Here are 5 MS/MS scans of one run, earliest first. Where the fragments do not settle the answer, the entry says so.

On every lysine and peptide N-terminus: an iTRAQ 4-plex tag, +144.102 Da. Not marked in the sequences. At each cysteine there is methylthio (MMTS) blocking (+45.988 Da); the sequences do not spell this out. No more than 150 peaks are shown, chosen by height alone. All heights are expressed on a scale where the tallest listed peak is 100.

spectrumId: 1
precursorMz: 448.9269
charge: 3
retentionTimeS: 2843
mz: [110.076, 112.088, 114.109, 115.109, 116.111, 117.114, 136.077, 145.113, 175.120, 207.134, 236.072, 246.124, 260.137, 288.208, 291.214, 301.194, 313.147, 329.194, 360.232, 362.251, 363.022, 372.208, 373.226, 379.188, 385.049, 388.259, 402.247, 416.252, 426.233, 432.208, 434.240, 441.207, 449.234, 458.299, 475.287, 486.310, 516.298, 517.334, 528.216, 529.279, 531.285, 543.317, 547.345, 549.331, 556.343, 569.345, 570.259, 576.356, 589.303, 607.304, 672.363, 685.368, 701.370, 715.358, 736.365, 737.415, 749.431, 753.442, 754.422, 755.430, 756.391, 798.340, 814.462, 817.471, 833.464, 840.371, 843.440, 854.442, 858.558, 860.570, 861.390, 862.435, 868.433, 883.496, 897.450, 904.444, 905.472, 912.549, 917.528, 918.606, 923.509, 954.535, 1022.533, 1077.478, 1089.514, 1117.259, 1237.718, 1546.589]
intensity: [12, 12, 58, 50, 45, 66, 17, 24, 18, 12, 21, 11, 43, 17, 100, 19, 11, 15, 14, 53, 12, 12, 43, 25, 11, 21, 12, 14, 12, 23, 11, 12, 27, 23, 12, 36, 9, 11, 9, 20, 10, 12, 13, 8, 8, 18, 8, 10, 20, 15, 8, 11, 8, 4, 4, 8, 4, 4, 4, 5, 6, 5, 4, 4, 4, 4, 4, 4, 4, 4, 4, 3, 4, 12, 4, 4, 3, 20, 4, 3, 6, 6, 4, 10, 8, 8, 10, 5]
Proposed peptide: DLEANRTLLR
Posterior probability: 0.40
Identified fragments: R-NH3 immonium 112.088; reporter 114.109; reporter 115.109; reporter 116.111; reporter 117.114; y1 175.120; b1 260.137; y2 288.208; b2 373.226; y9++ 543.317; b6 843.440; y8-H2O 954.535

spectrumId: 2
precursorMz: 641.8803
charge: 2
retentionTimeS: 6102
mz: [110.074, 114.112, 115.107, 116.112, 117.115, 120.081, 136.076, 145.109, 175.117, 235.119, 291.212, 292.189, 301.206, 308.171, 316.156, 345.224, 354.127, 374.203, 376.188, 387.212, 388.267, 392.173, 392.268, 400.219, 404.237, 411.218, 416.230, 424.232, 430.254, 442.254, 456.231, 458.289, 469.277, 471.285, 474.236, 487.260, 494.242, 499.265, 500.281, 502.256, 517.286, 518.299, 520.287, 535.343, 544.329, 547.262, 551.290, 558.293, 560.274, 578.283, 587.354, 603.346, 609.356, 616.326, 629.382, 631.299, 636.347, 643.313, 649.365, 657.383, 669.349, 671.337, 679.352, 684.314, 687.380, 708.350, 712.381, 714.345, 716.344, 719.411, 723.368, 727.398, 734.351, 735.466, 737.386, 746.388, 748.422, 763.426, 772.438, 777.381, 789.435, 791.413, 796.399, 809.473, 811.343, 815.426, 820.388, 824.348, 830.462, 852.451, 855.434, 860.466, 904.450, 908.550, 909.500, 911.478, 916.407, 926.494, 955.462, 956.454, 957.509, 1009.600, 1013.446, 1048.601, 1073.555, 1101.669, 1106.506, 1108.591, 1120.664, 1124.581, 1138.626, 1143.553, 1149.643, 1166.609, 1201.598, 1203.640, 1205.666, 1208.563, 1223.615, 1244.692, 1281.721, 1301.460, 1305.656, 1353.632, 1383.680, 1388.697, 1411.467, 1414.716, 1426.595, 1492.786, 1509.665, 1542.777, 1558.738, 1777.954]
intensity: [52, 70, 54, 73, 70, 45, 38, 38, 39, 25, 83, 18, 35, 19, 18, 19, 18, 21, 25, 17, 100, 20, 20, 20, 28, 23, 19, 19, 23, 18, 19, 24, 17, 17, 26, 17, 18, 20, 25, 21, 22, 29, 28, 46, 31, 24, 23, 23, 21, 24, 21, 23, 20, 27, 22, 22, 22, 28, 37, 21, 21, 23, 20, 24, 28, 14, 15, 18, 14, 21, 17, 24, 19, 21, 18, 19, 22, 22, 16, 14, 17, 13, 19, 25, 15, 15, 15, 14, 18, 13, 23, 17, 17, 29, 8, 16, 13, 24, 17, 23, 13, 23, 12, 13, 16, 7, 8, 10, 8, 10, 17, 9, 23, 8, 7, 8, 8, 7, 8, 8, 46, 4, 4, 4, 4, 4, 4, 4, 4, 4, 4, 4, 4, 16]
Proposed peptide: LVYEVFPK
Posterior probability: 0.55
Identified fragments: reporter 114.112; reporter 115.107; reporter 116.112; reporter 117.115; F immonium 120.081; Y immonium 136.076; cleaved tag 145.109; y1 291.212; y2 388.267; y3-NH3 518.299; y3 535.343; b4 649.365; b5 748.422; y6 926.494

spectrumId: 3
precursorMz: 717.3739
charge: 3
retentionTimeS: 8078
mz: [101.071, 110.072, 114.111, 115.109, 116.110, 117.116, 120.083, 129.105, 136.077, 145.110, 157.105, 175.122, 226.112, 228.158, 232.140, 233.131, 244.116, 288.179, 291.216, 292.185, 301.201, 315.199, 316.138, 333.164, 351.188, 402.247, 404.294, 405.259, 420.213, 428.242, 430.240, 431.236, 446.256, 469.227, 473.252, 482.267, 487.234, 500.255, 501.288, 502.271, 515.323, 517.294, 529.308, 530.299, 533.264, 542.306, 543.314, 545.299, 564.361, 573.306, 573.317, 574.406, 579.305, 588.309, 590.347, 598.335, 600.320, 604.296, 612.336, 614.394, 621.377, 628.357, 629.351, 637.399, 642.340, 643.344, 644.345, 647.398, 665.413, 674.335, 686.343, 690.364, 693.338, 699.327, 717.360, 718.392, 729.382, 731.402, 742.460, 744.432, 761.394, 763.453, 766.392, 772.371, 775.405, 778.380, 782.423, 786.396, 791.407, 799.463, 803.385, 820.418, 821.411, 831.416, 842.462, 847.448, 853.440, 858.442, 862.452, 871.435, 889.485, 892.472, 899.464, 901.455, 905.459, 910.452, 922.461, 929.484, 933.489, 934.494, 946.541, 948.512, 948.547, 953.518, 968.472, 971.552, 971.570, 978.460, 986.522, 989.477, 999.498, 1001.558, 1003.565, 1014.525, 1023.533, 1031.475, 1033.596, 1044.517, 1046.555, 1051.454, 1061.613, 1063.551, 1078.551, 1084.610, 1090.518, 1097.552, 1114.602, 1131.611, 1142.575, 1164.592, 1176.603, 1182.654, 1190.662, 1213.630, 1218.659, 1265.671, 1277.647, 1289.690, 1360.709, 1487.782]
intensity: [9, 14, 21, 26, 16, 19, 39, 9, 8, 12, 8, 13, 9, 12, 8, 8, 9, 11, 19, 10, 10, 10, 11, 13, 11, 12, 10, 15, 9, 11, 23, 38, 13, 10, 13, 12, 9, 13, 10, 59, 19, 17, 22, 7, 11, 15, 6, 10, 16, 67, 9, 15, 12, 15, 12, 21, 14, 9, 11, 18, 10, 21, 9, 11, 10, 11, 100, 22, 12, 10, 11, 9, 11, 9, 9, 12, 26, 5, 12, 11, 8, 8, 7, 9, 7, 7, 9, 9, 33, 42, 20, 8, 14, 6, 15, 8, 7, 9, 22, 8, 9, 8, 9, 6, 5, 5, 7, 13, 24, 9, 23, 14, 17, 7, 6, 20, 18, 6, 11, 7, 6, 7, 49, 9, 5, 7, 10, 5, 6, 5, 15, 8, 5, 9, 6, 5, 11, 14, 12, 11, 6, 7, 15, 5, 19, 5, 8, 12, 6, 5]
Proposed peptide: no reliable match
Several fragments fit a peptide of similar m/z: SAQAAAFAASQGFGQVLNLR, charge 3, m/z 717.71; its peaks: y3 402.247; b3 431.236; b4 502.271; b6 644.345; y6 742.460; b8 862.452; b9 933.489; y8 946.541; y9 1003.565; y11 1218.659; y12 1289.690

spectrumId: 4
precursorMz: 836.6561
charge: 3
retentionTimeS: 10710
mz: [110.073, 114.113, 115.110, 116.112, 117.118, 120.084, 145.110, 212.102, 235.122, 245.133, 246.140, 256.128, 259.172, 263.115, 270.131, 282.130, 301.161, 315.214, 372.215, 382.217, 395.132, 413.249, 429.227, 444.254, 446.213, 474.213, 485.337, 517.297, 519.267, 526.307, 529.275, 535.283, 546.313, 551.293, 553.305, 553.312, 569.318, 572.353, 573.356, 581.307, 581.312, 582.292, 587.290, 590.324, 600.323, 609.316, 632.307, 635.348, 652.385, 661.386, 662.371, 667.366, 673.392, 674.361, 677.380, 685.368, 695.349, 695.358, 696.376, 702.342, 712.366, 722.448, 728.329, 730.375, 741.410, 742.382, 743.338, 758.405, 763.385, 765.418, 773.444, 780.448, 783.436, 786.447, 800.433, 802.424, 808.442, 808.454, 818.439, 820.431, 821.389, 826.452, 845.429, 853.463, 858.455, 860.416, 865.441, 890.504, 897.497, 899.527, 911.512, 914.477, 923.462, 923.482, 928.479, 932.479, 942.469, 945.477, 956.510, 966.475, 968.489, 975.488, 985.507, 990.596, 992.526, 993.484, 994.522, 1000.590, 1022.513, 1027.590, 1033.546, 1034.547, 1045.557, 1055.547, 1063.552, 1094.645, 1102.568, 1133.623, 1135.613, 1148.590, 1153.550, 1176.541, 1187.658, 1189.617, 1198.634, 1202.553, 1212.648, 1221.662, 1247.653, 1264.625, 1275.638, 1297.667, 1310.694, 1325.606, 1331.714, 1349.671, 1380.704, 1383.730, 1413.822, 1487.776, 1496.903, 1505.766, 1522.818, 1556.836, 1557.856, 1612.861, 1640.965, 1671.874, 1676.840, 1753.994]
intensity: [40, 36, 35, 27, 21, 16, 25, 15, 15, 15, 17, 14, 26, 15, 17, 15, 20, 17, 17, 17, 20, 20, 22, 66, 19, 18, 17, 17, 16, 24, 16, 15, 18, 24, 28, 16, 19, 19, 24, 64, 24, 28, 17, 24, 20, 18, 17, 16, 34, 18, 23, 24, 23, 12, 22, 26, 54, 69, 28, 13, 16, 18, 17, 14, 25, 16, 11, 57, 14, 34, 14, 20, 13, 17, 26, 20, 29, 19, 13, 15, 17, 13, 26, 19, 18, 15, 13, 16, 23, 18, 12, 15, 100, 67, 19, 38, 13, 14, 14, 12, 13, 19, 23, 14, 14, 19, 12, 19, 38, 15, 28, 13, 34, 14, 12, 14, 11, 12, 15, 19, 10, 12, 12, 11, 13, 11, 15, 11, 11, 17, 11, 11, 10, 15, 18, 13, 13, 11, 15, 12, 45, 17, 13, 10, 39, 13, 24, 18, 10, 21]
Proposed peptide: no confident match

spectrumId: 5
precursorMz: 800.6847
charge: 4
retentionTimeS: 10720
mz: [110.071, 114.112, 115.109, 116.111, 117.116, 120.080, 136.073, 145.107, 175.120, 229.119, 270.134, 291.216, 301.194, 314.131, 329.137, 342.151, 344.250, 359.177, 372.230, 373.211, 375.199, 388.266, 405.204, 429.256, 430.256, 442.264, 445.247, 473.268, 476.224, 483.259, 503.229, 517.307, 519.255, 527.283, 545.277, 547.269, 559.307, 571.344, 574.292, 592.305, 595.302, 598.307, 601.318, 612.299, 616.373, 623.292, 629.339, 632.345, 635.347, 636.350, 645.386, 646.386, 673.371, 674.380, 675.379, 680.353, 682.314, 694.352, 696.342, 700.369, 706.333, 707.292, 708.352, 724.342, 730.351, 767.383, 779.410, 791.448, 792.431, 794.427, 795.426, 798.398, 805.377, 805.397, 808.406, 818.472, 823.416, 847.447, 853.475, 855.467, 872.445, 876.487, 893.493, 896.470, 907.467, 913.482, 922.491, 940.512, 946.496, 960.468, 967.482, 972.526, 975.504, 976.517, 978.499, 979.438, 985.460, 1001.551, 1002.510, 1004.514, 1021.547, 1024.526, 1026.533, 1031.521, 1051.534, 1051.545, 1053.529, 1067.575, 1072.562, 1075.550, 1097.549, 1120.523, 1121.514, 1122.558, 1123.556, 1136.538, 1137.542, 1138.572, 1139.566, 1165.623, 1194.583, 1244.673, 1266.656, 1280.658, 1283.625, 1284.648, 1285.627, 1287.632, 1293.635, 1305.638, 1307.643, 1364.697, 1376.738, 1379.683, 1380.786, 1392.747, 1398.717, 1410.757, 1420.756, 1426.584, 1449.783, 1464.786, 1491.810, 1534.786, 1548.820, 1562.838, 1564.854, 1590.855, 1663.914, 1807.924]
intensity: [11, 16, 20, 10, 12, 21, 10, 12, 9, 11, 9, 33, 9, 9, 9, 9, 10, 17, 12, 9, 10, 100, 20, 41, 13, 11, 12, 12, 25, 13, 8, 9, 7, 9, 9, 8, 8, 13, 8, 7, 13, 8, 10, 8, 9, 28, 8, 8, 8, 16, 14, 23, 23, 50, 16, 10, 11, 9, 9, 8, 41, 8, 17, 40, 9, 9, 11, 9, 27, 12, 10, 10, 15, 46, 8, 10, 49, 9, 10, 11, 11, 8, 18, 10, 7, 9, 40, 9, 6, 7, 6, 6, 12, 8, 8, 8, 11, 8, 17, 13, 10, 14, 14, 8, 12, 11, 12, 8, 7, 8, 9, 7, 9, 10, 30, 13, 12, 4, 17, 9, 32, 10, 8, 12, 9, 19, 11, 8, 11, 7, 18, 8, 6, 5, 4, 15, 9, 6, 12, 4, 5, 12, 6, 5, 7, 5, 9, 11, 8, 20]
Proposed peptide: no confident match

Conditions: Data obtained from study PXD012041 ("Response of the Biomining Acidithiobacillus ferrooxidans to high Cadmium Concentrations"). This one is from Acidithiobacillus ferrooxidans ATCC 53993. Conditions of this sample: strain: ATCC 53993; material: cells; itraq mix: control (114), adapted to 100 mM CdSO4 (115), 60 min shock in 75 mM CdSO4 (116). For digestion, trypsin was used. The measurements were made on TripleTOF 5600.